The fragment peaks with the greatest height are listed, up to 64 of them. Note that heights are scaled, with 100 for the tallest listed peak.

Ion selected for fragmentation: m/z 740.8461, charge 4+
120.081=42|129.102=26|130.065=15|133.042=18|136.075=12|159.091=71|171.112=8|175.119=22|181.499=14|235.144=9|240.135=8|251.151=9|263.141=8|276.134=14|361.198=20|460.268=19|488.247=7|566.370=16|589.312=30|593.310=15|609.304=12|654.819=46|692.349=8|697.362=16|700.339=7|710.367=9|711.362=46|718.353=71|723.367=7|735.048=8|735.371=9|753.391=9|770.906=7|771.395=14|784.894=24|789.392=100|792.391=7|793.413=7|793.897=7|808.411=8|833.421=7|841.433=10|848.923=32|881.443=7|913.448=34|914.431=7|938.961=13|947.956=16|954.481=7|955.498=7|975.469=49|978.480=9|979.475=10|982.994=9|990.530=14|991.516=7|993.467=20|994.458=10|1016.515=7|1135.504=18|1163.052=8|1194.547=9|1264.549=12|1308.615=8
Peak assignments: 175.119 [y1], 361.198 [y2], 460.268 [y3], 589.312 [y4], 718.353 [y5], 789.392 [y6], 975.469 [y7], 1135.504 [y8], 1264.549 [y9], 1308.615 [b11], 654.819 [b11^2], 711.362 [b12^2], 784.894 [b13^2], 848.923 [b14^2], 913.448 [b15^2], 609.304 [b15^3], 993.467 [b16^2], 700.339 [y5-H2O], 833.421 [b7-NH3], 276.134 [internal-FQ], 120.081 [immonium F], 133.042 [immonium C(cam)], 136.075 [immonium Y], 159.091 [immonium W]
Likeliest peptide: KVSESYRPDVM[+15.9949]IFQEC[+57.0215]WAEEVWR
ID confidence: 99%
Competing matches: none
Modified residues: oxidation on M11 and carbamidomethylation on C16
Molecular formula: C132H194N34O40S2
Theoretical neutral mass: 2959.3633 Da
Share of listed intensity explained: 64%
Bonds covered: 12 of 22
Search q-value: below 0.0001
From protein: Endonuclease/exonuclease/phosphatase family protein (TGME49_249030, A0A125YSS0)
Position in protein: 123-145
Species: Toxoplasma gondii
Neutral mass: 2959.355 Da
Order not shown by the fragments: K1-M11

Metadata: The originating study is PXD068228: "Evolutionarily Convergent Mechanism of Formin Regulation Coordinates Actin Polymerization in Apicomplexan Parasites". Sampled organism(s): Toxoplasma gondii ME49. The sample: strain: ME49; extract: in-gel tryptic digest. Digestion of the proteins employed trypsin. The instrument in this experiment was Orbitrap Eclipse.